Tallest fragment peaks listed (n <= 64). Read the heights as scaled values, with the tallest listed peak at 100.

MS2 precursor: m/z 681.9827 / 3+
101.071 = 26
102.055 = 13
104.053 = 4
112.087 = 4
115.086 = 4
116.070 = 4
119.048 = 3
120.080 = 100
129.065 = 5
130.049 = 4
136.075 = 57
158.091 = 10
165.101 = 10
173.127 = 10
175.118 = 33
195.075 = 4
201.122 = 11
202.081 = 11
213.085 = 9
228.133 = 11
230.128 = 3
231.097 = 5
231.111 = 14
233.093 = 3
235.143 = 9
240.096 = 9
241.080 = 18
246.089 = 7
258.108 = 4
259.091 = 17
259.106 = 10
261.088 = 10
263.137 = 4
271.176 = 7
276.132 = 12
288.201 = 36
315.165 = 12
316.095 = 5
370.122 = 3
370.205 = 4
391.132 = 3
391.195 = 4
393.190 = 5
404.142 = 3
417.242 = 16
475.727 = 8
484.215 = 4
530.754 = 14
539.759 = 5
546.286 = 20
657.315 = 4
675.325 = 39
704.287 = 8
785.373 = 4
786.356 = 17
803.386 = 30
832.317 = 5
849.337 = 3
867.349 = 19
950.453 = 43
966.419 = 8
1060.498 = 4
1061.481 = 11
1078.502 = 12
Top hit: LSNMEEYVQFQEEELR
Confidence: 0.99
Other possibilities: nothing close
PTMs: none
Precursor mass error: +0.4 ppm
Bond coverage: 12 of 15
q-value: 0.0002
Source protein: TAR DNA-binding protein 43 N-terminal domain-containing protein (Bm9363, A0A4E9F1C6)
Location: 1873-1888
Assigned peaks:
m/z 101.071: immonium Q
m/z 102.055: immonium E
m/z 104.053: immonium M
m/z 112.087: immonium R-NH3
m/z 120.080: immonium F
m/z 136.075: immonium Y
m/z 158.091: y1-NH3
m/z 173.127: a2
m/z 175.118: y1
m/z 201.122: b2
m/z 202.081: internal SN
m/z 228.133: internal VQ
m/z 231.097: internal EE-CO
m/z 233.093: internal ME-CO
m/z 235.143: internal YV-CO
m/z 240.096: internal QE-H2O
m/z 241.080: internal EE-H2O
m/z 246.089: internal NM
m/z 258.108: internal QE
m/z 259.091: internal EE
m/z 261.088: internal ME
m/z 263.137: internal YV
m/z 271.176: y2-NH3
m/z 276.132: internal QF
m/z 288.201: y2
m/z 315.165: b3
m/z 391.195: internal YVQ
m/z 393.190: y6-H2O 2+
m/z 417.242: y3
m/z 475.727: y7 2+
m/z 530.754: y8-H2O 2+
m/z 539.759: y8 2+
m/z 546.286: y4
m/z 657.315: y5-H2O
m/z 675.325: y5
m/z 704.287: b6
m/z 785.373: y6-H2O
m/z 786.356: y6-NH3
m/z 803.386: y6
m/z 849.337: b7-H2O
m/z 867.349: b7
m/z 950.453: y7
m/z 966.419: b8
m/z 1060.498: y8-H2O
m/z 1061.481: y8-NH3
m/z 1078.502: y8

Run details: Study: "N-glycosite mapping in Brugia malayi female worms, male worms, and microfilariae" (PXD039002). Sampled organism(s): Brugia malayi. Recorded for this sample: material: whole worms; time: adult female; treatment: PNGase F deglycosylation in 18O water; extract: total tryptic peptides (no enrichment). Proteolysis: trypsin. MS/MS on Q Exactive, fragmentation by HCD.